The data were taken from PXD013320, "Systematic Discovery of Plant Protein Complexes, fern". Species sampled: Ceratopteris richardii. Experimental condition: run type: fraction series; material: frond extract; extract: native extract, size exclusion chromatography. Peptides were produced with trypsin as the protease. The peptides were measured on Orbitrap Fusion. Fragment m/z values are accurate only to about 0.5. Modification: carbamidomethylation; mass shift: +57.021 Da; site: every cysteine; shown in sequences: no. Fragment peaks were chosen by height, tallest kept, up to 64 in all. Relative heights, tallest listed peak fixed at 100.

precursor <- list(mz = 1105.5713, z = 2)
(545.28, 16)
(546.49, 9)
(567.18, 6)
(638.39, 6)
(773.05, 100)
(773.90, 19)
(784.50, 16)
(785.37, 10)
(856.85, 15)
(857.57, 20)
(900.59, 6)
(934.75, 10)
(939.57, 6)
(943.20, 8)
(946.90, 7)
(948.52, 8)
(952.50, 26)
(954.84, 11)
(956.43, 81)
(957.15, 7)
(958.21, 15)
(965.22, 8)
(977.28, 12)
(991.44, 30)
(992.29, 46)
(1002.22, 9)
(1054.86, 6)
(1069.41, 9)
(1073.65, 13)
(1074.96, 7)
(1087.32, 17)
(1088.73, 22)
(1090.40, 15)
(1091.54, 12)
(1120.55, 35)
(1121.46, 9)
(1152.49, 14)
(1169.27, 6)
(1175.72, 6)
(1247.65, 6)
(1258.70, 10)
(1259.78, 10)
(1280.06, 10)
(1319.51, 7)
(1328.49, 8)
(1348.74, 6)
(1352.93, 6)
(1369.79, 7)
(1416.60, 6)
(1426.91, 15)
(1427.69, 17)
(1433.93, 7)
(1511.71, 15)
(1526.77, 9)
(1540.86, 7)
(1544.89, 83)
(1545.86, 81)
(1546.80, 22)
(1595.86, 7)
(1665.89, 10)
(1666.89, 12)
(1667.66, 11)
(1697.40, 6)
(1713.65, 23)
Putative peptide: EVAPTPAPPTEPAPAPAAPTAEK, probability 90%
Theoretical neutral mass: 2209.1267 Da; Precursor mass error: +0.6 ppm; Bonds covered: 8 of 22; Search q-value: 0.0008; Measured neutral mass: 2209.128 Da; Order not fixed by the main ion series: E1-V2, P4-T5, P6-A7, P8-E11, P12-A13, P14-A15, P16-A18, P19-K23
Marked peaks:
545.28: y5
567.18: a6
638.39: a7
773.05: y16^2
784.50: y8
785.37: y8 iso1
856.85: y18^2
952.50: y10
956.43: y20^2
991.44: y21^2
1090.40: b11
1091.54: b11 iso1
1120.55: y12
1121.46: y12 iso1
1258.70: b13
1426.91: b15
1526.77: y16-H2O
1544.89: y16
1545.86: y16 iso1
1665.89: b18
1666.89: b18 iso1